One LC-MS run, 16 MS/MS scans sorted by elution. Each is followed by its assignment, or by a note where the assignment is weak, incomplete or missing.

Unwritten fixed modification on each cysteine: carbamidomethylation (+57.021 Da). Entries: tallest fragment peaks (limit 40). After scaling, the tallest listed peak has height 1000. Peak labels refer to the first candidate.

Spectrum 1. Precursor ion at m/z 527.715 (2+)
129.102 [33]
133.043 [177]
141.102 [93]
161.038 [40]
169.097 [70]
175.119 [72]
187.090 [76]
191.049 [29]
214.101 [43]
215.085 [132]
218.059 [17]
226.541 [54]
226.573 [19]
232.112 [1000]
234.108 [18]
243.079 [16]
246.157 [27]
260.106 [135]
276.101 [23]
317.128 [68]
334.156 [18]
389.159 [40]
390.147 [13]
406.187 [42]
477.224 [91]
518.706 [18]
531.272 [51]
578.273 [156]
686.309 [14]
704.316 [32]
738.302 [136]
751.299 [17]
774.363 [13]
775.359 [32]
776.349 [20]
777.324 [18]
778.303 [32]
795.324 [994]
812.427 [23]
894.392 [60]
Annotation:
y1 +R 175.12
y2 +A 246.16
y3 +C 406.19
y4 +A 477.22
y5 +T 578.27
y6 +C 738.30
y7 +G 795.32
y8 +V 894.39
b2 +CV 260.11
b3 +G 317.13
y3-NH3 389.16
y7-NH3 778.30
a1 133.04
a2 232.11
prec-H2O++ 518.71
GC internal 218.06
GCTA internal 390.15
Sequence: CVGCTACAR
Match confidence: 99%
Molecular formula: C38H67N15O14S3
Theoretical neutral mass: 1053.4154 Da
Share of listed intensity explained: 78%
Order taken from the database: none

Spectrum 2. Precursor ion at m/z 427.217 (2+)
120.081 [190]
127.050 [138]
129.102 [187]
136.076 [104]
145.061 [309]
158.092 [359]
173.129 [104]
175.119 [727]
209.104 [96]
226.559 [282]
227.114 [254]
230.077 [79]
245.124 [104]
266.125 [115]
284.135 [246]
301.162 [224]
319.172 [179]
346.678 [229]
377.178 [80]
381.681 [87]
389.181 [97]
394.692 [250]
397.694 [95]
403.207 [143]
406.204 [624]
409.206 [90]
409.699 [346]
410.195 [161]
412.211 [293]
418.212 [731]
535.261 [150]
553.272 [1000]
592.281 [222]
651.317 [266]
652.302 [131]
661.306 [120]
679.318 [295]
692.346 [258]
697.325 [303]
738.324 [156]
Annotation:
y1 +R 175.12
y5 553.27
b3 +SRG 301.16
b6 +GFS 592.28
b7 +S 679.32
y1-NH3 158.09
y2-NH3 245.12
y5-H2O 535.26
b2-NH3 227.11
b3-NH3 284.14
b7-H2O 661.31
a7 651.32
prec-H2O++ 418.21
imm. F 120.08
Sequence: SRGGFSSR
Match confidence: 60%
Also possible: SGRGFSSR (prob. 5%); other (prob. 35%)
The peaks leave doubt about the order of one residue pair.

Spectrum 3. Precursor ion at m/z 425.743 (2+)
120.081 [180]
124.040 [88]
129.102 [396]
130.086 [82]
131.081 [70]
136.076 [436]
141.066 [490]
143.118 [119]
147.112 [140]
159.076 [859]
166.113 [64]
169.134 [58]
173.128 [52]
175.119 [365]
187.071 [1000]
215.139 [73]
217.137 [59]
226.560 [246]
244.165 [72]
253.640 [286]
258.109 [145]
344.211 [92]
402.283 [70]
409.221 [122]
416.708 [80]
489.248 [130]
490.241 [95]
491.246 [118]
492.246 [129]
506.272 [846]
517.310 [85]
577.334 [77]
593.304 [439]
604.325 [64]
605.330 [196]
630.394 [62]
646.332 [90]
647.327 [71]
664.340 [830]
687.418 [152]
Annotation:
y1 +R 175.12
y3 +KV 402.28
y4 +D 517.31
y5 +L 630.39
y6 +G 687.42
y6++ 344.21
imm. Y 136.08
Sequence: YGLDKVR
Match confidence: 90%
Molecular formula: C38H63N11O11
Theoretical neutral mass: 849.4709 Da
Share of listed intensity explained: 14%
Order taken from the database: K5-V6

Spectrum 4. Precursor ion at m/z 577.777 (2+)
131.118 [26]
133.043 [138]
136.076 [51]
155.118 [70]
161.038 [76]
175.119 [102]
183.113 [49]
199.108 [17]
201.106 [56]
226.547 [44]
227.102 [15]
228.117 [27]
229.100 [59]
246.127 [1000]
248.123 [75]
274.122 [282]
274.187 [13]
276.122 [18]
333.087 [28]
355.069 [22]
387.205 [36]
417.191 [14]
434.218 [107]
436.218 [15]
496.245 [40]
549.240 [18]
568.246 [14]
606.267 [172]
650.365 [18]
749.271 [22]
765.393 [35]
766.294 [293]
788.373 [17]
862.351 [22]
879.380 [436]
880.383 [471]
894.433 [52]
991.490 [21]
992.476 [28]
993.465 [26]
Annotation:
y1 +R 175.12
y5 650.37
y6 +D 765.39
y7 +E 894.43
y8 +P 991.49
y8++ 496.25
imm. Y 136.08
Sequence: YPEDAQYIR
Match confidence: 90%
Molecular formula: C52H75N13O17
Theoretical neutral mass: 1153.5404 Da
Share of listed intensity explained: 8%
Order taken from the database: A5-I8
Apparently also in the isolation window: CILCGDCVR (2+, m/z 576.75): b2 274.12, y2 274.19, b3 387.21, y3 434.22, y5 606.27, y6 766.29, y7 879.38

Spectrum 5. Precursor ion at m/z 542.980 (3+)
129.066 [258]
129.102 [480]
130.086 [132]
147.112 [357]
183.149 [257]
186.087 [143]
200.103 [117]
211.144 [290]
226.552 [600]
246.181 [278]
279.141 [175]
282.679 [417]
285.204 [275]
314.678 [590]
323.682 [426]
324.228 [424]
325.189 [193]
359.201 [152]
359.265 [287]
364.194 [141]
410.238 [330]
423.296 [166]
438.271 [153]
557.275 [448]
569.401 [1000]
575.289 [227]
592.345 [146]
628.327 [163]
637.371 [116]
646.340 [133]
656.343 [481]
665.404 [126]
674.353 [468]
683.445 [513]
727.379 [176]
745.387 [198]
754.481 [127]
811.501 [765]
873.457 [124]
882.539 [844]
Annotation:
y1 +K 147.11
y2 +V 246.18
y3 +L 359.27
y5 +PI 569.40
y5++ 285.20
y6 +N 683.45
y7 +A 754.48
y8 +G 811.50
y9 +A 882.54
b5 575.29
b6 +V 674.35
b7 +A 745.39
y1-H2O 129.10
y1-NH3 130.09
b4-H2O 410.24
b5-H2O 557.28
b5-H2O++ 279.14
b6-H2O 656.34
b7-H2O 727.38
b7-H2O++ 364.19
AG internal 129.07
PI-CO internal 183.15
AN internal 186.09
AAG internal 200.10
PI internal 211.14
PIL internal 324.23
NPI internal 325.19
PILV internal 423.30
NPIL internal 438.27
Sequence: EGLKM[Oxidation]VAAGANPILVK
Match confidence: 99%
Molecular formula: C72H127N19O21S
Theoretical neutral mass: 1625.9175 Da
Share of listed intensity explained: 76%
Order taken from the database: E1-M5, P12-I13

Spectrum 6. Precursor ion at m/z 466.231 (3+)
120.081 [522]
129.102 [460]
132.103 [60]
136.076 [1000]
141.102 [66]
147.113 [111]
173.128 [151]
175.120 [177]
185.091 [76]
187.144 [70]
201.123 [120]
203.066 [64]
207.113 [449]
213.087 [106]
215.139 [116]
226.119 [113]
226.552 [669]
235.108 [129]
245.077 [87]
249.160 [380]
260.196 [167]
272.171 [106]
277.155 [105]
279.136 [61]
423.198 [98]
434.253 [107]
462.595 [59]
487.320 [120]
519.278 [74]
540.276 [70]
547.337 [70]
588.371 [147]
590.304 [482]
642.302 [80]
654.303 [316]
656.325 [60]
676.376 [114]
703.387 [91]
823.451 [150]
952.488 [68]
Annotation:
y1 +R 175.12
y3 +MK 434.25
y4 +I 547.34
y5 +E 676.38
y6 +F 823.45
y7 +E 952.49
y10++ +SDE 642.30
b2 +LS 201.12
a2 173.13
imm. F 120.08
Sequence: LSDEEFEIMKR
Match confidence: 99%
Molecular formula: C60H97N15O21S
Theoretical neutral mass: 1395.6704 Da
Share of listed intensity explained: 21%
Order taken from the database: D3-E4, M9-K10

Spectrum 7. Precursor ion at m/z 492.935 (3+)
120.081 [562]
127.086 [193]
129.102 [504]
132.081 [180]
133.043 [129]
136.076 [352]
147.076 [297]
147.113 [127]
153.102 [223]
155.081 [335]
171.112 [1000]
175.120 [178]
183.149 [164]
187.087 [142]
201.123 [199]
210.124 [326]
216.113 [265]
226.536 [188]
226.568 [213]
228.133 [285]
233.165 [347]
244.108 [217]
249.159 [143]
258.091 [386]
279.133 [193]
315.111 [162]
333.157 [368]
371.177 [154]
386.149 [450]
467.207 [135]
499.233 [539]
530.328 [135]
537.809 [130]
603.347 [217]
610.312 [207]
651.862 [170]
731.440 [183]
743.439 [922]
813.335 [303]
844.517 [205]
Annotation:
y1 +R 175.12
y5 603.35
y6 +K 731.44
y7 +L 844.52
y9++ +TE 537.81
y11++ +DL 651.86
a2 147.08
Sequence: SSDLTELKEVISR
Match confidence: 90%
Molecular formula: C62H109N17O24
Theoretical neutral mass: 1475.7831 Da
Share of listed intensity explained: 12%
Order taken from the database: D3-L4, T5-E6, E9-S12

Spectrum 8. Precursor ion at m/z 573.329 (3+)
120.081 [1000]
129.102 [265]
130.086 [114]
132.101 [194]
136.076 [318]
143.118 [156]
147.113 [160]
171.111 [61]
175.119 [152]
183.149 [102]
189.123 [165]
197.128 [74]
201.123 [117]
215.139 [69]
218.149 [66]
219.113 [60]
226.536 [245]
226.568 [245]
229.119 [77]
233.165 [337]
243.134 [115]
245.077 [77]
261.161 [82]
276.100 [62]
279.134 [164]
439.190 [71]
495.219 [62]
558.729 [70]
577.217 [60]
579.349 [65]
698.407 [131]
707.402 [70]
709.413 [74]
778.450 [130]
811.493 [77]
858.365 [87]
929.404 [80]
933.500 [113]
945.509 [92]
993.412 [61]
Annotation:
y1 +K 147.11
y5 579.35
y6 +Q 707.40
y7 +A 778.45
b6 698.41
b7 +L 811.49
y1-H2O 129.10
y1-NH3 130.09
imm. Y 136.08
Sequence: KVIVEELEAQGYLVK
Match confidence: 90%
Molecular formula: C79H132N18O24
Theoretical neutral mass: 1716.9662 Da
Share of listed intensity explained: 23%
Order taken from the database: K1-E6, G11-V14

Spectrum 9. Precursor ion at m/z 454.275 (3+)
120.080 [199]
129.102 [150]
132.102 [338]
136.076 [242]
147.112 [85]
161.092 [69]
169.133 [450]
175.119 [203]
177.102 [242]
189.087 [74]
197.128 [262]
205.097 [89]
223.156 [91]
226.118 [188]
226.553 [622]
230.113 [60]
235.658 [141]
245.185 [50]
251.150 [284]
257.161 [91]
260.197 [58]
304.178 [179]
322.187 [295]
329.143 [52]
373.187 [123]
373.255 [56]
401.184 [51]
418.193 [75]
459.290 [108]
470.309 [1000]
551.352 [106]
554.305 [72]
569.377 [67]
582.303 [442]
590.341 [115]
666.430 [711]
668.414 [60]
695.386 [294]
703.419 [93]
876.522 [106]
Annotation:
y1 +R 175.12
y3 +VV 373.26
y4 +P 470.31
y4++ 235.66
y5 +V 569.38
y6 +P 666.43
b2 +HL 251.15
b3 +A 322.19
b5 +PY 582.30
b6 +L 695.39
y2-NH3 257.16
b3-H2O 304.18
a2 223.16
a5 554.31
PV-CO internal 169.13
PV internal 197.13
imm. Y 136.08
Sequence: HLAPYLPVPVVR
Match confidence: 99%
Molecular formula: C66H105N17O14
Theoretical neutral mass: 1359.8027 Da
Share of listed intensity explained: 61%
Order taken from the database: H1-L2, P4-Y5

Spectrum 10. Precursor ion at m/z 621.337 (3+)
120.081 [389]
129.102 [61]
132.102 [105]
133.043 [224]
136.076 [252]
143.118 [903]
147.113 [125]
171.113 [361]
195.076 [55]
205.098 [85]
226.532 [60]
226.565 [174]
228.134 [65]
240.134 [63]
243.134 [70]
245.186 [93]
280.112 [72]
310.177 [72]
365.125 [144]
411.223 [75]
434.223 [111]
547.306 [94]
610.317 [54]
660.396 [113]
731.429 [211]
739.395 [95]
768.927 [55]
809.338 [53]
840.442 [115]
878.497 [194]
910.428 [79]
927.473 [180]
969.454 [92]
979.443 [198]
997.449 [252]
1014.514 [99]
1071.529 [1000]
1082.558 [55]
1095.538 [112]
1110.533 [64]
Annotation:
y1 +K 147.11
y2 +Y 310.18
y12++ 768.93
y1-H2O 129.10
b2-NH3 195.08
imm. Y 136.08
Sequence: NPNLIRPGWEIVYYK
Match confidence: 60%
Also possible: other (prob. 40%)
Apparently also in the isolation window: FGCFALIEASK (2+, m/z 621.81): b2 205.10, b3 365.13, y4 434.22, y5 547.31, y6 660.40, y7 731.43, y8 878.50

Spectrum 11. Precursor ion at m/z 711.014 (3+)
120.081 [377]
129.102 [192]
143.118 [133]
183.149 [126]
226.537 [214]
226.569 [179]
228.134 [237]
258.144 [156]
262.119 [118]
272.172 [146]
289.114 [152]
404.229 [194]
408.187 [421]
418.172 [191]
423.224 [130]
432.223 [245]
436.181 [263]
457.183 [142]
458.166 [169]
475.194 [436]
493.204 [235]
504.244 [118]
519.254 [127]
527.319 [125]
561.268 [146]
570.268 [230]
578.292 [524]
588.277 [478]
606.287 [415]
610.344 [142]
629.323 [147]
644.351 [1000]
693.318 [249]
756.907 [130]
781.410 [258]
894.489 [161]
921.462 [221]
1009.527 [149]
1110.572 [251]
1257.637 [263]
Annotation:
y2 +PR 272.17
y5 +PFQ 644.35
y6 +H 781.41
y7 +I 894.49
y8 +D 1009.53
y9 +T 1110.57
y10 +F 1257.64
y10++ 629.32
y13++ +AAL 756.91
b2 +IN 228.13
imm. F 120.08
Sequence: INEDM[Oxidation]AALFTDIHPFQPR
Match confidence: 99%
Molecular formula: C95H143N25O29S
Theoretical neutral mass: 2130.0204 Da
Share of listed intensity explained: 33%
Order taken from the database: I1-N2, E3-M5, A6-L8, P14-Q16, P17-R18

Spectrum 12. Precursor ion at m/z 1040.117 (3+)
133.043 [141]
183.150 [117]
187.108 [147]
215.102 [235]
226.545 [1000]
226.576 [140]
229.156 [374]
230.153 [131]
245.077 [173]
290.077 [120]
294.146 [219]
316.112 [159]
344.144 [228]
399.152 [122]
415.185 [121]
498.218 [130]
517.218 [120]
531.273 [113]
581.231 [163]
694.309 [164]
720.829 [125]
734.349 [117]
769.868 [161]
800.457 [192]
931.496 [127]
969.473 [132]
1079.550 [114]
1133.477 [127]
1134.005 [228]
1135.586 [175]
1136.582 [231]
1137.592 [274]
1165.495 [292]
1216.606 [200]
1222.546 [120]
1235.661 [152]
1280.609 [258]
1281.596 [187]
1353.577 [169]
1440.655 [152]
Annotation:
y2 +M[Oxidation]K 294.15
y5 +GDD 581.23
y6 +L 694.31
y8 +FK 969.47
y11 +PDV 1280.61
y12 +C 1440.66
y12++ 720.83
y20++ 1165.50
b2 +VD 215.10
b3 +E 344.14
b4 +A 415.19
b5-H2O 498.22
a2 187.11
DEA internal 316.11
imm. C(cam) 133.04
Sequence: VDEATCIGCGVCENLCPDVFKLGDDM[Oxidation]K
Match confidence: 90%
Molecular formula: C127H204N34O47S5
Theoretical neutral mass: 3117.3222 Da
Share of listed intensity explained: 35%
Order taken from the database: V1-D2, T5-I7, G8-L15, P17-V19, F20-K21, G23-D25, M26-K27

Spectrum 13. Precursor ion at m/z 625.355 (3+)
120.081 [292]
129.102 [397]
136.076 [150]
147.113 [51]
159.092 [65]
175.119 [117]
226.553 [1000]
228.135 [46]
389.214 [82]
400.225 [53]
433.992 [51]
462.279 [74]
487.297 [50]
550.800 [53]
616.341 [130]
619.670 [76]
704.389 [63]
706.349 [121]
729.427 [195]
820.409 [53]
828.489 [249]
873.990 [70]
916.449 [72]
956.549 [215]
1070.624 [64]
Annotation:
y1 +R 175.12
y4 +NVV 487.30
y5 +E 616.34
y6 +I 729.43
y7 +V 828.49
y8 +Q 956.55
b6 706.35
prec-NH3+++ 619.67
imm. Y 136.08
Sequence: KGNYDKVIQVIENVVR
Match confidence: 90%
Molecular formula: C83H140N24O25
Theoretical neutral mass: 1873.0421 Da
Share of listed intensity explained: 34%
Order taken from the database: K1-K6, V7-I8, N13-V15

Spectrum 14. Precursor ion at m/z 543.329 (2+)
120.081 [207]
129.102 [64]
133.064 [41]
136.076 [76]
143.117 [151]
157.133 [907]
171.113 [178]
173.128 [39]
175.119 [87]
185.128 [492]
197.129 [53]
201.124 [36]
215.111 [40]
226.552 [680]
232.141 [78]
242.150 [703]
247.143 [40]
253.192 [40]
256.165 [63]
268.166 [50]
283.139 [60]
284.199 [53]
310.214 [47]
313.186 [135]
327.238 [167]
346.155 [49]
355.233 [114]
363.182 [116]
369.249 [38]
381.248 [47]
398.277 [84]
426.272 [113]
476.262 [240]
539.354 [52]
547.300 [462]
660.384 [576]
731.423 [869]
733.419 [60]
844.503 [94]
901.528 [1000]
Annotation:
y1 +R 175.12
y2 +G 232.14
y3 +M 363.18
y4 +L 476.26
y5 +A 547.30
y6 +L 660.38
y7 +A 731.42
y8 +L 844.50
y9 +G 901.53
b2 +AL 185.13
b3 +G 242.15
b4 +L 355.23
b5 +A 426.27
b6 +L 539.35
y2-NH3 215.11
y3-NH3 346.16
a2 157.13
a4 327.24
a5 398.28
LG-CO internal 143.12
LG internal 171.11
ALA internal 256.17
LGL internal 284.20
LALA internal 369.25
Sequence: ALGLALALMGR
Match confidence: 99%
Molecular formula: C48H88N14O12S
Theoretical neutral mass: 1084.6427 Da
Share of listed intensity explained: 80%
Order taken from the database: A1-L2

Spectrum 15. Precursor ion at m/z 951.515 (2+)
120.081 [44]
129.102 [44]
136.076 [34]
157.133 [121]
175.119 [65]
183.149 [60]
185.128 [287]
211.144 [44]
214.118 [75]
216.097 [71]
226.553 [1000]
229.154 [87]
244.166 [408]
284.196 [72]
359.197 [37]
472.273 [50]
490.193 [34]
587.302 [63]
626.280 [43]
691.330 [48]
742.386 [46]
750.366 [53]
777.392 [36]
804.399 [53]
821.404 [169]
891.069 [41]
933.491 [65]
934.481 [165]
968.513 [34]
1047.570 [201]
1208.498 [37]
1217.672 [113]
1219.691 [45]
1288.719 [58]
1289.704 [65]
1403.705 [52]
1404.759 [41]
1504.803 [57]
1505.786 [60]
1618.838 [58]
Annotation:
y2 +PK 244.17
y3 +D 359.20
y4 +L 472.27
y5 +D 587.30
y6 +Y 750.37
y7 +A 821.40
y8 +I 934.48
y9 +I 1047.57
y11 +GI 1217.67
y12 +A 1288.72
y14 +TD 1504.80
y15 +N 1618.84
b2 +AL 185.13
b3 +V 284.20
b8 742.39
y1-H2O 129.10
a2 157.13
VN internal 214.12
NT internal 216.10
imm. Y 136.08
Sequence: ALVNTDAGIIIAYDLDPK
Match confidence: 70%
Also possible: ALVNTDAGLIIAYDLDPK (prob. 25%)
I/L variants: identical fragment masses.

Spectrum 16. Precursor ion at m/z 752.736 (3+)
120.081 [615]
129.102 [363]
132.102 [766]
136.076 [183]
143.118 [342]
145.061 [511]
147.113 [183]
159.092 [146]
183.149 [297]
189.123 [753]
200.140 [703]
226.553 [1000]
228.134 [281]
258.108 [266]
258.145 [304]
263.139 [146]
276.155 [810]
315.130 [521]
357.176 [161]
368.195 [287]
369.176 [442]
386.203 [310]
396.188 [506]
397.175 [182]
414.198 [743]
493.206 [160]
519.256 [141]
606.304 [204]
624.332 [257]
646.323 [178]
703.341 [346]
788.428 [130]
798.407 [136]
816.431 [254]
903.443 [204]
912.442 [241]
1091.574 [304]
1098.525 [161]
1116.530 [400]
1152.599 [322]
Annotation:
y1 +K 147.11
y10 1152.60
b2 +NI 228.13
b3 +E 357.18
y1-H2O 129.10
a2 200.14
imm. F 120.08
imm. Y 136.08
Sequence: NIEIILDGVHPVYFVDDGIK
Match confidence: 60%
Also possible: other (prob. 40%)

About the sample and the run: Origin (species): Fervidobacterium changbaicum. Recorded for this sample: strain: CBS-1; genome: CP026721. Digest: trypsin. Mass spectrometer used: Orbitrap Exploris 480.